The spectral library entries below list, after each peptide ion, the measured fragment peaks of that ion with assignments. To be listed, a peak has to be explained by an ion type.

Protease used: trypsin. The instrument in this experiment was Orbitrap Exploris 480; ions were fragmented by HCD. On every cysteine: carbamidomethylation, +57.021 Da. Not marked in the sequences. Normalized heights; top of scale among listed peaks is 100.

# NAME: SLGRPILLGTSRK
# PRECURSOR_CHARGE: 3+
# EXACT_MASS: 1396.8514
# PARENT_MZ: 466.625
Peak m/z     height       annotation
--------------------------------------
129.102      100.0        y1-18
548.315      64.1         y5
173.128      57.0         a2
599.375      46.9         y11^2+
147.113      42.9         y1
737.467      39.5         b7
624.382      31.6         b6
661.399      29.5         y6
130.086      25.7         y1-17
201.123      17.5         b2
709.472      12.3         a7
596.388      9.8          a6
491.294      9.0          y4
655.916      7.1          y12^2+
590.864      6.5          y11-17^2+
331.203      6.3          y6^2+
Reliability: 99%

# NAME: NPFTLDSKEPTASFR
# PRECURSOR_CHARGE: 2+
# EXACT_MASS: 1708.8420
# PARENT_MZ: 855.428
Peak m/z     height       annotation
--------------------------------------
678.356      100.0        y6
1137.553     85.7         y10
1022.526     72.8         y9
1351.684     66.7         y12
1250.637     59.5         y11
807.399      50.5         y7
798.406      45.6         y14^2+
120.081      40.2         Imm-F
359.171      38.8         b3
342.144      29.0         b3-17
935.494      28.5         y8
846.919      26.7         parent-17^2+
212.103      25.6         b2
442.209      23.8         b4-18
341.161      23.6         b3-18
1498.753     21.0         y13
460.219      19.7         b4
184.108      18.4         a2
846.423      17.7         parent-18^2+
175.119      17.5         y1
749.880      17.0         y13^2+
443.189      14.9         b4-17
676.347      13.7         y12^2+
346.176      13.4         int(PFT)
245.129      11.5         int(PF)
217.134      11.2         int(PF-28)
328.166      10.6         int(PFT-18)
574.287      10.4         int(PFTLD)
195.077      10.0         b2-17
555.294      9.8          b5-18
1032.500     9.4          b9
409.219      9.2          y3
688.329      9.1          b6
1120.535     7.0          y10-17
249.124      6.6          int(FT)
1333.671     6.6          y12-18
661.329      6.3          y6-17
480.257      6.2          y4
1119.542     6.2          y10-18
556.281      5.7          b5-17
625.823      5.2          y11^2+
1014.488     4.7          b9-18
918.459      4.4          y8-17
322.188      4.4          y2
569.281      4.3          y10^2+
1004.516     4.2          y9-18
1005.505     4.2          y9-17
1015.479     4.1          b9-17
573.303      3.9          b5
Reliability: 99%

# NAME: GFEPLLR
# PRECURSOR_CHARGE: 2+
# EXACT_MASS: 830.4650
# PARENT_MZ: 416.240
Peak m/z     height       annotation
--------------------------------------
498.339      100.0        y4
177.102      93.5         a2
120.081      46.6         Imm-F
627.382      27.1         y5
205.097      26.2         b2
175.119      21.7         y1
609.371      12.6         y5-18
288.203      12.0         y2
249.674      9.2          y4^2+
401.287      9.0          y3
481.313      6.1          y4-17
211.144      5.6          int(PL)
183.149      4.9          int(PL-28)
271.177      4.8          y2-17
324.228      2.2          int(PLL)
158.092      2.1          y1-17
199.181      2.0          int(LL-28)
384.261      1.7          y3-17
480.329      1.6          y4-18
334.140      1.4          b3
112.087      1.4          Imm-R-17
227.176      1.4          int(LL)
157.108      1.1          y1-18
Reliability: 99%

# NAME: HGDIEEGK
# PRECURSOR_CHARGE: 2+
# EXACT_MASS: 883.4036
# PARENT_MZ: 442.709
Peak m/z     height       annotation
--------------------------------------
110.071      100.0        Imm-H
129.102      80.3         y1-18
147.113      34.6         y1
130.086      26.7         y1-17
204.134      11.3         y2
195.088      8.6          b2
552.242      6.8          b5
747.356      5.4          y7
167.093      4.1          a2
310.114      3.9          b3
Reliability: 99%

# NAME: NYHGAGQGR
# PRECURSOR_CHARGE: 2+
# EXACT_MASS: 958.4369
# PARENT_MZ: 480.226
Peak m/z     height       annotation
--------------------------------------
545.279      100.0        y6
341.673      64.0         y7^2+
110.071      52.4         Imm-H
682.337      37.2         y7
250.119      23.3         a2
488.257      14.1         y5
136.076      13.8         Imm-Y
397.162      12.5         b3-18
417.220      8.1          y4
415.171      6.8          b3
195.088      6.4          int(HG)
301.130      5.9          int(YH)
423.204      5.4          y8^2+
175.119      5.4          y1
528.251      4.1          y6-17
665.313      3.6          y7-17
471.714      3.5          parent-17^2+
158.093      3.3          y1-17
232.141      2.2          y2
112.087      1.8          Imm-R-17
273.135      1.8          int(YH-28)
266.125      1.8          int(HGA)
215.114      1.6          y2-17
398.143      1.6          b3-17
261.088      1.6          b2-17
186.088      1.6          int(GQ)
167.093      1.4          int(HG-28)
129.066      1.2          int(GA)
455.167      1.2          b4-17
Reliability: 99%